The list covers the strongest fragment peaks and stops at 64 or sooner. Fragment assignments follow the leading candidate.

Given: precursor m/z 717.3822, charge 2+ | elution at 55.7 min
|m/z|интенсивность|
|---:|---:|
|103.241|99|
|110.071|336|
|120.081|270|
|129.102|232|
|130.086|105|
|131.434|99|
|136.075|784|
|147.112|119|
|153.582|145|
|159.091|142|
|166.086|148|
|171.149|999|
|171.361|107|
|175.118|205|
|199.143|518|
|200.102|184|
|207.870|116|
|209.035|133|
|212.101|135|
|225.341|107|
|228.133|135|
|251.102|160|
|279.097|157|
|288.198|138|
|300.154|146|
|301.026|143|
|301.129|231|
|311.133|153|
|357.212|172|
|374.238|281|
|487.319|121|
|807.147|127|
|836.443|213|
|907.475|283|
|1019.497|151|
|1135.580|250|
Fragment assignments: 147.112 y(1), 374.238 y(3), 487.319 y(4), 836.443 y(7), 907.475 y(8), 199.143 b(2), 129.102 y(1)-H2O, 130.086 y(1)-NH3, 357.212 y(3)-NH3, 171.149 a(2), 200.102 int AQ, 228.133 int IN, 251.102 int DY-CO, 279.097 int DY, 300.154 int VEA, 136.075 immonium Y
Rank 1: VVEAQAADYINIK (confident, 99%)
PTMs: none | Error: -4.4 ppm | Matched intensity: 59% | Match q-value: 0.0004 | Protein match: Dipeptide epimerase (NITMOv2_1001, A0A0K2G907) | Position in protein: 259-271 | Order taken from the database: E3-Q5, A7-Y9, N11-I12

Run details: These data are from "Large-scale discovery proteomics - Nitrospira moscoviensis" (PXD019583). Source species: Nitrospira moscoviensis. Sample details: run type: fraction series; strain: M-1; genome: NZ_CP011801.1; material: cells; medium: NOB mineral salts medium with nitrite; setting: membrane bioreactor, steady state; extract: soluble protein fraction, high pH reversed-phase fractionated; fraction: high pH fraction 8. Proteins were proteolysed with trypsin. MS used: Q Exactive.